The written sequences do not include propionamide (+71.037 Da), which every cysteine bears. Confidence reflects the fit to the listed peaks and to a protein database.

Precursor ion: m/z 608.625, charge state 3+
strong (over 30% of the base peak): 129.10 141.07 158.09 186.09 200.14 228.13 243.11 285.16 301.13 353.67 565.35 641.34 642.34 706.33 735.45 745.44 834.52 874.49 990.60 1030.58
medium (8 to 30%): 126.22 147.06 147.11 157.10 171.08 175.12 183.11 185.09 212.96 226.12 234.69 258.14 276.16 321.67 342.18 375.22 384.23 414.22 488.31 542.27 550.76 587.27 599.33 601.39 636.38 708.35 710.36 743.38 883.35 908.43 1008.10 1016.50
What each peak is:
* 175.12 = y1
* 706.33 = y5
* 353.67 = y5^2+
* 908.43 = y7
* 301.13 = b2
* 414.22 = b3
* 542.27 = b4
* 641.34 = b5
* 158.09 = y1-NH3
* 642.34 = y5-CH4SO
* 321.67 = y5-CH4SO^2+
* 743.38 = y6-CH4SO
* 550.76 = b9-H2O^2+
Candidate: YHIQVCTTTPCM[Oxidation]LR
Match probability: 0.99
Chemical formula: C77H126N22O23S3
Cleavages seen: 7 of 13
Precursor neutral mass: 1822.853 Da
Order not fixed by the main ion series: Y1-H2, C6-T7, P10-L13
Probable co-eluting peptide: NAGVEGSLIVEK/2 at m/z 608.33, with y1 147.11, b2 186.09, b3 243.11, y2 276.16, b4 342.18, y3 375.22, y4 488.31, y5 601.39, y7 745.44, y8 874.49, y10 1030.58

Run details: Origin (species): Bos taurus. Kidney cortex and medulla powder was lysed, separated by SDS-PAGE, and each lane cut into 10 slices for in-gel trypsin digestion. Peptides were run on EASY-nLC 1200 C18 nanoLC with a Q Exactive HF Orbitrap; slice data merged per animal. The sample: strain: German Holstein; material: kidney cortex and medulla; medium: total mixed ration, 15% crude protein. Protease used: trypsin. MS/MS acquired on Q Exactive HF.